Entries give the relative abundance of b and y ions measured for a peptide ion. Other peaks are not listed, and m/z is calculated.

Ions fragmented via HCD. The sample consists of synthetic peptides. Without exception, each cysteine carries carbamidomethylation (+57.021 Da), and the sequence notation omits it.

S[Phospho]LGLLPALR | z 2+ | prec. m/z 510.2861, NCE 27
{175.119, 2} y1,
{228.650, 3} y4^2+,
{281.090, 13} b2,
{285.192, 2} y5^2+,
{338.111, 18} b3,
{359.240, 1} y3,
{451.195, 8} b4,
{456.293, 100} y4,
{569.377, 61} y5,
{682.461, 58} y6,
{739.482, 54} y7,
{852.567, 3} y8

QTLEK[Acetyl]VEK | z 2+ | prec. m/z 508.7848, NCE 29
{147.113, 48} y1,
{230.114, 15} b2,
{276.155, 37} y2,
{337.690, 1} y5^2+,
{375.224, 41} y3,
{394.232, 36} y6^2+,
{444.755, 2} y7^2+,
{472.240, 8} b4,
{545.329, 86} y4,
{642.346, 1} b5,
{674.372, 100} y5,
{787.456, 86} y6,
{870.457, 8} b7,
{888.504, 22} y7

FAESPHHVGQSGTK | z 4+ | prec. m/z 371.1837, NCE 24
{147.113, 32} y1,
{196.611, 10} y4^2+,
{219.113, 52} b2,
{248.160, 18} y2,
{260.640, 2} y5^2+,
{269.458, 3} b7^3+,
{302.480, 2} b8^3+,
{305.182, 42} y3,
{317.498, 1} y9^3+,
{321.487, 7} b9^3+,
{335.153, 3} b6^2+,
{338.685, 3} y7^2+,
{348.155, 8} b3,
{349.849, 15} y10^3+,
{364.174, 8} b10^3+,
{378.860, 16} y11^3+,
{392.214, 94} y4,
{393.184, 2} b11^3+,
{403.683, 45} b7^2+,
{407.214, 22} y8^2+,
{421.874, 3} y12^3+,
{435.187, 6} b4,
{445.553, 19} y13^3+,
{453.217, 4} b8^2+,
{475.744, 100} y9^2+,
{481.728, 23} b9^2+,
{520.273, 10} y5,
{524.270, 52} y10^2+,
{545.757, 8} b10^2+,
{567.786, 76} y11^2+,
{577.294, 32} y6,
{632.307, 23} y12^2+,
{669.299, 9} b6,
{676.362, 14} y7,
{806.358, 4} b7,
{813.421, 18} y8,
{950.480, 2} y9,
{962.448, 2} b9

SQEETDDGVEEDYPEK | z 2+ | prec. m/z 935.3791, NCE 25
{147.113, 5} y1,
{216.098, 83} b2,
{345.140, 42} b3,
{373.208, 100} y3,
{474.183, 25} b4,
{536.271, 38} y4,
{575.231, 9} b5,
{651.298, 20} y5,
{690.258, 9} b6,
{698.791, 4} y12^2+,
{780.341, 20} y6,
{805.285, 9} b7,
{827.834, 12} y14^2+,
{862.306, 4} b8,
{891.863, 5} y15^2+,
{909.384, 66} y7,
{961.375, 16} b9,
{1008.452, 10} y8,
{1065.474, 50} y9,
{1090.417, 3} b10,
{1180.500, 37} y10,
{1295.527, 54} y11,
{1334.487, 8} b12,
{1396.575, 79} y12,
{1497.550, 15} b13,
{1525.618, 42} y13,
{1654.660, 57} y14

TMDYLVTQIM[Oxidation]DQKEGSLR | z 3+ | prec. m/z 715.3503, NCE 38
{175.119, 42} y1,
{233.095, 54} b2,
{288.203, 12} y2,
{348.122, 100} b3,
{375.235, 4} y3,
{409.230, 4} y7^2+,
{432.257, 59} y4,
{511.186, 6} b4,
{540.261, 4} y9^2+,
{561.299, 46} y5,
{596.803, 19} y10^2+,
{660.832, 4} y11^2+,
{689.394, 29} y6,
{711.356, 23} y12^2+,
{760.891, 9} y13^2+,
{817.453, 74} y7,
{932.480, 52} y8,
{1079.515, 20} y9,
{1192.599, 12} y10,
{1320.658, 4} y11,
{1421.705, 10} y12

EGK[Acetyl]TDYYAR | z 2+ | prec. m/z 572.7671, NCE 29
{175.119, 11} y1,
{246.156, 24} y2,
{357.177, 22} b3,
{409.219, 34} y3,
{479.735, 13} y7^2+,
{687.310, 71} y5,
{788.357, 100} y6,
{958.463, 5} y7,
{1015.484, 3} y8

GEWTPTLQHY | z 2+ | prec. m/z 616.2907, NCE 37
{182.081, 31} y1,
{187.071, 21} b2,
{319.140, 100} y2,
{373.151, 15} b3,
{379.695, 17} y6^2+,
{447.199, 16} y3,
{474.198, 9} b4,
{560.283, 21} y4,
{661.330, 19} y5,
{672.299, 2} b6,
{758.383, 66} y6,
{859.431, 13} y7,
{1045.510, 2} y8

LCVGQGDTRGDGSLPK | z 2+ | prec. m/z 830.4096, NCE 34
{147.113, 16} y1,
{244.166, 100} y2,
{274.122, 45} b2,
{357.250, 4} y3,
{373.190, 6} b3,
{430.212, 6} b4,
{465.754, 2} y9^2+,
{501.303, 10} y5,
{644.318, 4} y13^2+,
{652.288, 2} b13^2+,
{673.352, 2} y7,
{693.852, 8} y14^2+,
{730.319, 3} b7,
{773.868, 13} y15^2+,
{930.500, 21} y9,
{987.468, 2} b9,
{1044.489, 7} b10,
{1045.527, 2} y10,
{1102.549, 12} y11,
{1159.516, 25} b11,
{1216.537, 2} b12,
{1230.607, 3} y12,
{1287.629, 29} y13,
{1303.570, 18} b13,
{1386.697, 18} y14,
{1416.654, 39} b14

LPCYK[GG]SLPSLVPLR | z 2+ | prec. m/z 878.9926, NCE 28
{175.119, 7} y1,
{211.144, 9} b2,
{371.175, 13} b3,
{385.256, 66} y3,
{484.324, 10} y4,
{534.238, 12} b4,
{773.924, 19} y12^2+,
{776.376, 27} b5,
{781.493, 91} y7,
{822.451, 100} y13^2+,
{863.408, 14} b6,
{894.577, 18} y8,
{976.492, 36} b7,
{981.609, 55} y9,
{1223.747, 24} y10,
{1273.661, 7} b10,
{1372.729, 29} b11,
{1386.810, 14} y11,
{1546.841, 12} y12

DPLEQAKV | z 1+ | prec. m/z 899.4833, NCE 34
{213.087, 36} b2,
{246.181, 32} y2,
{317.218, 20} y3,
{326.171, 73} b3,
{445.277, 30} y4,
{455.214, 100} b4,
{574.320, 26} y5,
{583.272, 61} b5,
{654.309, 53} b6,
{687.404, 6} y6,
{782.404, 5} b7,
{784.456, 64} y7

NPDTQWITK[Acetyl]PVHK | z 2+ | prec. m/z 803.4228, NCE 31
{147.113, 11} y1,
{212.103, 16} b2,
{284.172, 36} y2,
{327.130, 10} b3,
{428.178, 20} b4,
{480.293, 100} y4,
{556.236, 17} b5,
{640.362, 10} y10^2+,
{650.398, 20} y5,
{746.401, 36} y12^2+,
{751.446, 78} y6,
{864.530, 83} y7,
{1050.609, 75} y8,
{1178.668, 18} y9,
{1279.716, 19} y10

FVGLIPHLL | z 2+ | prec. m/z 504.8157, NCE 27
{245.186, 2} y2,
{247.144, 35} b2,
{304.166, 10} b3,
{382.245, 5} y3,
{417.250, 5} b4,
{431.281, 2} y8^2+,
{479.298, 57} y4,
{530.334, 2} b5,
{592.382, 12} y5,
{705.466, 3} y6,
{762.487, 100} y7,
{861.556, 8} y8